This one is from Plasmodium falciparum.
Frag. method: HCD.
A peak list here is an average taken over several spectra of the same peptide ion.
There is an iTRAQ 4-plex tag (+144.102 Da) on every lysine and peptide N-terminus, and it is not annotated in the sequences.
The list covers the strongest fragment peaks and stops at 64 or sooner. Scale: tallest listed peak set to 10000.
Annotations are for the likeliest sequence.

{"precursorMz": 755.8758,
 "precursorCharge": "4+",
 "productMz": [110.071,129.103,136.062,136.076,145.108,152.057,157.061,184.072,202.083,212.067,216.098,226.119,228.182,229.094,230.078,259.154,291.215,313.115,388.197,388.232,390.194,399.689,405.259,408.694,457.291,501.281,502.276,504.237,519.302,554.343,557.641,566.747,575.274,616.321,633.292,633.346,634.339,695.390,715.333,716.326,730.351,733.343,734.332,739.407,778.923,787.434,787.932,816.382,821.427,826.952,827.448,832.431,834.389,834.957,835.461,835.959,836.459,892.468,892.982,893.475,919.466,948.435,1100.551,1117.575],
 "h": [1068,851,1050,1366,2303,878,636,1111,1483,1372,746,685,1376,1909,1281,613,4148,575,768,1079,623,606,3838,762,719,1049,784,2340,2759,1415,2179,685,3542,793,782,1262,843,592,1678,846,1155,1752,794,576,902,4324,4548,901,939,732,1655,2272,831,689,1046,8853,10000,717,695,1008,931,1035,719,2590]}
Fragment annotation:
* 145.108 = cleaved tag
* 184.072 = internal-NS-H2O
* 202.083 = internal-NS
* 216.098 = internal-TN
* 226.119 = internal-PQ
* 229.094 = internal-NN
* 291.215 = y1+
* 388.232 = y2-NH3+
* 390.194 = b2+
* 405.259 = y2+
* 457.291 = internal-PSK
* 502.276 = y3-NH3+
* 504.237 = b3+
* 519.302 = y3+
* 554.343 = internal-PPSK
* 557.641 = y13+++
* 575.274 = b4+
* 616.321 = y4-NH3+
* 633.346 = y4+
* 634.339 = y4+ 13C
* 695.390 = y10++
* 715.333 = b6-H2O+
* 716.326 = b6-H2O+ 13C
* 733.343 = b6+
* 778.923 = y12-NH3++
* 787.434 = y12++
* 787.932 = y12++ 13C
* 816.382 = b7-H2O+
* 821.427 = y6+
* 826.952 = y13-H2O++
* 827.448 = y13-NH3++
* 834.389 = b7+
* 835.959 = y13++
* 836.459 = y13++ 13C
* 892.468 = y7+
* 892.982 = y14++
* 893.475 = y14++ 13C
* 948.435 = b8+
* 1117.575 = y9+
Putative peptide: MNNAGTTNNSSNPPSKPQASTNNNK (99%)
Chemical formula: C113[13C]9H202N39[15N]3O45S; Calculated monoisotopic mass: 3019.4743 Da; Share of listed intensity explained: 77%; Stretches of unproven order: M1-N2, G5-T6, N9-S11, P14-S15, P17-Q18, S20-T21